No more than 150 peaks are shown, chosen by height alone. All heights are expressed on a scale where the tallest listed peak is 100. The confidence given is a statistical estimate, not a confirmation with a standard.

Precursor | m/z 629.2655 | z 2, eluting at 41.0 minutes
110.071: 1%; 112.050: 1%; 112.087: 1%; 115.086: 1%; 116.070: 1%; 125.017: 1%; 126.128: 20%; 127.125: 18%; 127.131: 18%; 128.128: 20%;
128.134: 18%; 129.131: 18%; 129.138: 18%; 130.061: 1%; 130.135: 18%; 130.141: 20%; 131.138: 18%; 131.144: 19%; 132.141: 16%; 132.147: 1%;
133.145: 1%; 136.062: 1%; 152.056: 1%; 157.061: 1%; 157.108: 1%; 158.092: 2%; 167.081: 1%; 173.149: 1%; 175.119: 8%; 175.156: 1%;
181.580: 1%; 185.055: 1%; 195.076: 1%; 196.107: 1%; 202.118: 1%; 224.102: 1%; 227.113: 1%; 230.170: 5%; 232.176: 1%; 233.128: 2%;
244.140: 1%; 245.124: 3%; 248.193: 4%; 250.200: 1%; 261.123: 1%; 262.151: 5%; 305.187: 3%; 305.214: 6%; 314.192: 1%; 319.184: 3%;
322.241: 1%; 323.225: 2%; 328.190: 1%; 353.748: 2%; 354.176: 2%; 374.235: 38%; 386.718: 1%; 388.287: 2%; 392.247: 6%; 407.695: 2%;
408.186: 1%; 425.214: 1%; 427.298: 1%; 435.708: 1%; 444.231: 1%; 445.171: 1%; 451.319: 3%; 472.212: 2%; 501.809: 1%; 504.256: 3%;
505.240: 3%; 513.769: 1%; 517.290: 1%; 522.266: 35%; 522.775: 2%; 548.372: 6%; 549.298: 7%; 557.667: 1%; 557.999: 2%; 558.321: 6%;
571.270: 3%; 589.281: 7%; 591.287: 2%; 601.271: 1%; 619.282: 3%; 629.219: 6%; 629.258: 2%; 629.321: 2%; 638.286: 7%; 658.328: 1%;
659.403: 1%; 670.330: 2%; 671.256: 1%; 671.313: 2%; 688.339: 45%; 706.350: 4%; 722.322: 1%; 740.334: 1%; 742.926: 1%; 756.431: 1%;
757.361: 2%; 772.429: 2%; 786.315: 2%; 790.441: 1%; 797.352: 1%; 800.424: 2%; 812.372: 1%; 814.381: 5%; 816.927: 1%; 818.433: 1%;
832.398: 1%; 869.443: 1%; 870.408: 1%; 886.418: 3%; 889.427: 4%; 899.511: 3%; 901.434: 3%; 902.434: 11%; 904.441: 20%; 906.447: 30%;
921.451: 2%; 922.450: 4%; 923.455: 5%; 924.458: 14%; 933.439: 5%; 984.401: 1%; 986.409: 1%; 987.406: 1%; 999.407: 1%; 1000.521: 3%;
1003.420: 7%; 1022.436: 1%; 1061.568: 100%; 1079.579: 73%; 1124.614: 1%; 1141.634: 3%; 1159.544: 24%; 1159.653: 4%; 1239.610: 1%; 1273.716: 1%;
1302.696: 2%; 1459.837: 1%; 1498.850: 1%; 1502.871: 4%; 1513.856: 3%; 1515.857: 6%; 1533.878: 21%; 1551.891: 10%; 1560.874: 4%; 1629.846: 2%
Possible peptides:
1. [TMTpro]-S[Phospho]PS[Phospho]PYSR, 0.99
Modified residues: a TMTpro tag on the N-terminus, phosphorylation on S1 and phosphorylation on S3
Precursor error: +0.0 ppm
Intensity explained: 38%
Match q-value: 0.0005
Peaks accounted for:
immonium R-NH3	112.087
reporter ion	126.128
reporter ion	127.125
reporter ion	127.131
reporter ion	128.128
reporter ion	128.134
reporter ion	129.131
reporter ion	129.138
reporter ion	130.135
reporter ion	130.141
reporter ion	131.138
reporter ion	131.144
reporter ion	132.141
reporter ion	132.147
reporter ion	133.145
y1-H2O	157.108
y1-NH3	158.092
y1	175.119
y2-H2O	244.140
y2-NH3	245.124
y2	262.151
whole tag	305.214
y3-NH3	408.186
y3	425.214
b1	472.212
y4-H2O	504.256
y4-NH3	505.240
y4	522.266
y5-H3PO4	591.287
b3-H3PO4	638.286
y5-H2O	671.256
y6-H3PO4	688.339
y6	786.315

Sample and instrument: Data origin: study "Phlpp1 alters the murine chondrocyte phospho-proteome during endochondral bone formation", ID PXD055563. Origin (species): Mus musculus. The sample: material: chondrocytes; extract: phosphopeptide enriched (Fe-NTA); fraction: 12. The protease here was trypsin. Instrument for these spectra: Orbitrap Fusion Lumos.